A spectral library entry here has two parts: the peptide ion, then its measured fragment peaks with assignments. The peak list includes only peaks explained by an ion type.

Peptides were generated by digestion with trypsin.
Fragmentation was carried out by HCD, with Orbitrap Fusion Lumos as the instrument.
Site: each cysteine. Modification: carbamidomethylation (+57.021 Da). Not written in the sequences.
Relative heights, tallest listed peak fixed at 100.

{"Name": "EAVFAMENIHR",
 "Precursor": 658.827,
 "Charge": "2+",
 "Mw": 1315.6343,
 "ions": [[110.072,2,"Imm-H"],[120.081,18,"Imm-F"],[173.093,11,"a2"],[175.120,13,"y1"],[183.077,12,"b2-H2O"],[191.118,3,"internal-FA-CO"],[201.088,43,"b2"],[219.114,5,"internal-FA"],[219.150,6,"internal-VF-CO"],[247.146,5,"internal-VF"],[282.146,10,"b3-H2O"],[300.157,25,"b3"],[312.178,12,"y2"],[318.184,5,"internal-AVF"],[400.201,4,"y6^2"],[425.263,4,"y3"],[429.215,9,"b4-H2O"],[435.718,9,"y7^2"],[447.228,4,"b4"],[490.270,3,"a5"],[500.254,9,"b5-H2O"],[509.251,27,"y8^2"],[518.263,5,"b5"],[539.307,17,"y4"],[558.787,14,"y9^2"],[649.822,10,"p-H2O^2"],[650.327,10,"p-H2O^2 13C"],[668.349,31,"y5"],[782.362,2,"y6-NH3"],[799.391,69,"y6"],[853.397,3,"y7-NH3"],[870.428,100,"y7"],[1000.469,5,"y8-NH3"],[1005.469,3,"b9"],[1017.496,99,"y8"],[1116.564,14,"y9"],[1142.537,3,"b10"]]}
Match confidence: firm

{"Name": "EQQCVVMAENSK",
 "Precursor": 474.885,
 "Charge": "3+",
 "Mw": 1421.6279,
 "ions": [[129.102,10,"y1-H2O"],[130.086,3,"y1-NH3"],[147.113,8,"y1"],[203.085,5,"internal-MA"],[232.111,4,"internal-CV-CO"],[234.145,7,"y2"],[240.099,8,"b2-H2O"],[260.109,4,"internal-CV"],[340.158,5,"y6^2"],[348.190,14,"y3"],[368.158,20,"b3-H2O"],[386.169,9,"b3"],[459.224,8,"y4-H2O"],[477.233,13,"y4"],[528.191,16,"b4-H2O"],[546.198,21,"b4"],[548.269,60,"y5"],[645.264,20,"b5"],[679.310,100,"y6"],[744.332,6,"b6"],[778.375,24,"y7"]]}
Match confidence: firm

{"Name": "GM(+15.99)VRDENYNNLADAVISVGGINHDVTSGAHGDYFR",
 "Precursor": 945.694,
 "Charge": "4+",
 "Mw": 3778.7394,
 "ions": [[485.250,7,"y3"],[548.236,5,"b9^2"],[596.740,7,"b10-NH3^2"],[597.241,7,"b10-NH3^2 13C"],[605.253,22,"b10^2"],[639.286,5,"y5-H2O"],[653.282,5,"b11-NH3^2"],[653.786,5,"y12-H2O^2"],[657.290,5,"y5"],[661.795,26,"b11^2"],[688.799,7,"b12-NH3^2"],[697.315,8,"b12^2"],[701.335,8,"y20^3"],[745.813,4,"b13-H2O^2"],[746.314,8,"b13-NH3^2"],[754.829,16,"b13^2"],[781.833,21,"b14-NH3^2"],[788.352,4,"y14^2"],[788.857,5,"y14^2 13C"],[790.348,27,"b14^2"],[794.373,6,"y6"],[818.349,5,"b7"],[831.363,12,"b15-NH3^2"],[839.884,7,"b15^2"],[873.410,13,"y16^2"],[901.919,48,"y17^2"],[941.443,5,"p-NH3^4"],[941.694,7,"p-NH3^4 13C"],[941.938,15,"p-NH3^4 13C2"],[951.450,24,"y18^2"],[981.407,9,"b8"],[986.451,6,"y19-NH3^2"],[994.970,57,"y19^2"],[995.468,85,"y19^2 13C"],[1009.467,7,"y9"],[1043.000,8,"y20-NH3^2"],[1051.511,60,"y20^2"],[1052.010,100,"y20^2 13C"],[1095.461,7,"b9"],[1101.047,25,"y21^2"],[1110.491,6,"y10"],[1136.557,15,"y22^2"],[1194.088,31,"y23^2"],[1209.509,12,"b10"],[1221.095,4,"y24-NH3^2"],[1229.599,27,"y24^2"],[1230.098,45,"y24^2 13C"]]}
Match confidence: firm

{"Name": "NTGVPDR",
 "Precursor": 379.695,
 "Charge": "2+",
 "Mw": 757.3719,
 "ions": [[175.119,45,"y1"],[188.104,20,"a2"],[198.087,3,"b2-H2O"],[216.098,27,"b2"],[240.134,3,"internal-TGV-H2O"],[254.149,3,"internal-GVP"],[255.108,8,"b3-H2O"],[256.093,4,"b3-NH3"],[258.144,3,"internal-TGV"],[273.120,7,"b3"],[290.147,4,"y2"],[370.173,18,"y3-NH3"],[370.689,8,"p-H2O^2"],[371.181,3,"p-NH3^2"],[387.200,100,"y3"],[486.270,18,"y4"],[543.290,80,"y5"],[644.335,7,"y6"]]}
Match confidence: firm